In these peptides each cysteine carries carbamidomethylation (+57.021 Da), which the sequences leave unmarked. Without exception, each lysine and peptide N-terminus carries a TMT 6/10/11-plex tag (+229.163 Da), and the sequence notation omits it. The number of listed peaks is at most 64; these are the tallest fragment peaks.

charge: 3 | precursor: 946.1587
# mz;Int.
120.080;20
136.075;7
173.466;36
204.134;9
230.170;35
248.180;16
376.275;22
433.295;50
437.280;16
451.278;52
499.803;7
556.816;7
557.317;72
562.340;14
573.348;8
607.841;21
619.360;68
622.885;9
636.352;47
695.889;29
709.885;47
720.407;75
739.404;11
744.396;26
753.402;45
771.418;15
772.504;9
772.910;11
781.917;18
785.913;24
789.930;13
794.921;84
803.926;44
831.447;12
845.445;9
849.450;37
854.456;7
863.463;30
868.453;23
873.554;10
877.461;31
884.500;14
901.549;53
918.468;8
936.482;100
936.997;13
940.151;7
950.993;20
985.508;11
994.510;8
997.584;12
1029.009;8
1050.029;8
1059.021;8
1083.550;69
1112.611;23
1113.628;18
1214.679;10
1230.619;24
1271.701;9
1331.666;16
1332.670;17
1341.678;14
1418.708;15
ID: KNAEPDTGFSTFFSETGQ(deam)GK
Reliability: very strong
Modifications: deamidation on Q18 | Formula: C118[13C]12H197N26[15N]3O41 | Monoisotopic mass: 2835.4535 Da | Precursor mass error: +0.3 ppm | Bonds covered: 17 of 19 | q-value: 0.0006 | Protein's organism: Chaetomium thermophilum | Precursor neutral mass: 2835.454 Da | Order not shown by the fragments: K1-A3
Ions assigned:
m/z 120.080: imm. F
m/z 230.170: tag ion
m/z 376.275: y1
m/z 433.295: y2
m/z 451.278: b4^2+
m/z 499.803: b5^2+
m/z 557.317: b6^2+
m/z 562.340: y3
m/z 607.841: b7^2+
m/z 619.360: y4
m/z 636.352: b8^2+
m/z 709.885: b9^2+
m/z 720.407: y5
m/z 744.396: b10-H2O^2+
m/z 753.402: b10^2+
m/z 772.504: b3
m/z 794.921: b11-H2O^2+
m/z 803.926: b11^2+
m/z 831.447: y6-H2O
m/z 849.450: y6
m/z 868.453: b12-H2O^2+
m/z 873.554: a4
m/z 877.461: b12^2+
m/z 901.549: b4
m/z 918.468: y7-H2O
m/z 936.482: y7
m/z 940.151: parent-H2O^3+
m/z 950.993: b13^2+
m/z 985.508: b14-H2O^2+
m/z 994.510: b14^2+
m/z 1050.029: b15-H2O^2+
m/z 1083.550: y8
m/z 1113.628: b6
m/z 1214.679: b7
m/z 1230.619: y9
m/z 1271.701: b8
m/z 1331.666: y10
m/z 1332.670: y10 isotope
m/z 1418.708: y11

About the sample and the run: The sample was obtained from Thermochaetoides thermophila. The sample: strain: CGMCC 3.17990; material: mycelium; medium: CCM medium; time: 3 days growth; temperature: 30, 50 and 55 °C mixed in one TMT set; fraction: 17. The enzyme used for digestion was trypsin. Peptides were fragmented with HCD and the spectra were recorded on Q Exactive Plus.